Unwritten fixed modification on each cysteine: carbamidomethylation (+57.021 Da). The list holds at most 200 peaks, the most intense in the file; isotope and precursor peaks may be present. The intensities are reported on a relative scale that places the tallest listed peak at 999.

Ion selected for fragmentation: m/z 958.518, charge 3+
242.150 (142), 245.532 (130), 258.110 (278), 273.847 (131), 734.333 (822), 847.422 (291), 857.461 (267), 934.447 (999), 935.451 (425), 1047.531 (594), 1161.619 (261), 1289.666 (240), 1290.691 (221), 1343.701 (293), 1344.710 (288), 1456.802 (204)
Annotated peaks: int LQ 242.150, int QE 258.110, y6 734.333, y7 847.422, b16^2 857.461, y8 934.447, y8 M+1 935.451, y9 1047.531, y11 1289.666, b13 1343.701, b13 M+1 1344.710, b14 1456.802
Sequence: ALTTLGDKLTEAELQELLSISENEQK, probability 0.90
Intensity explained: 87% | Bond coverage: 8 of 25 | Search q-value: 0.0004 | Taxon: Dictyostelium discoideum | Order taken from the database: A1-E13, S21-K26

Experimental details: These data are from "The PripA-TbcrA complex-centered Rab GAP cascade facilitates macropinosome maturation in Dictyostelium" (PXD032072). Sample organism: Dictyostelium discoideum. Proteins were cut into peptides with trypsin. The measurements used Q Exactive as the mass spectrometer and HCD for fragmentation.